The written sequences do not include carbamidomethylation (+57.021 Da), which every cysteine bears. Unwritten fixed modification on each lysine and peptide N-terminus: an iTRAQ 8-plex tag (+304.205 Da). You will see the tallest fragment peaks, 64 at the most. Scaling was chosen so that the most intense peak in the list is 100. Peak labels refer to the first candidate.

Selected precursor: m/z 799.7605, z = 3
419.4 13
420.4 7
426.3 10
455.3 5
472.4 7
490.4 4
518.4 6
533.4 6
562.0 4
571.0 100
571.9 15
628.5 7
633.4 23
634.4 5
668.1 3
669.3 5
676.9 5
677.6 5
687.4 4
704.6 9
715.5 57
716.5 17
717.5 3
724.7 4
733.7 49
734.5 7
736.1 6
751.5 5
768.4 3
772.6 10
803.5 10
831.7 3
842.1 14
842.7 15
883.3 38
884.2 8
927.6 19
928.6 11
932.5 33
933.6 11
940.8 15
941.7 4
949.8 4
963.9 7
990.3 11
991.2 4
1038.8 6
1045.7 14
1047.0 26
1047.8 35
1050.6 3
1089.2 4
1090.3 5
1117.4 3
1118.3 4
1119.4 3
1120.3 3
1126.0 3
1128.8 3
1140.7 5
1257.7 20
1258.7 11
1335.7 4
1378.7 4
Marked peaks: y4 = 472.4, y7 +SGV = 715.5, y9 +PD = 927.6, y11 +GR = 1140.7, y11²⁺ = 571.0, y13²⁺ +PD = 676.9, y14²⁺ +I = 733.7, y17²⁺ +AVE = 883.3, y18²⁺ +D = 940.8, y19²⁺ +V = 990.3, b1 +N = 419.4, b2 +V = 518.4, b3 +D = 633.4, b4 +A = 704.6, b5 +V = 803.5, b6 +E = 932.5, b7 +I = 1045.7, b9 +PD = 1257.7, b11²⁺ +GR = 736.1, b13²⁺ +PD = 842.1, b4-NH3 = 687.4, a2 = 490.4, b18-H2O²⁺ or b18-NH3²⁺ = 1047.0, b3+i = 634.4, y7+i = 716.5, y9+i = 928.6, b6+i = 933.6, b9+i = 1258.7
Top hit: NVDAVEIPDGRPDSGVPSLR (99%)
Chemical formula: C95[13C]7H169N30[15N]O35; Theoretical neutral mass: 2396.2603 Da; Error: -0.2 ppm; Share of listed intensity explained: 70%; Backbone bonds with an ion: 11 of 19; Precursor neutral mass: 2396.260 Da; Residues whose order the peaks leave open: P8-D9, G10-R11, P12-D13, S14-V16, P17-R20

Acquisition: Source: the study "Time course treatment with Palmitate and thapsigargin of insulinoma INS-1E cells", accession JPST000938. The sample analysed here came from Rattus rattus. Conditions of this sample: material: INS-1E insulinoma cells; strain: INS-1E. Digest: trypsin. Acquired on LTQ Orbitrap Velos with CID. Fragments were measured at unit resolution, so match them within 0.5 m/z.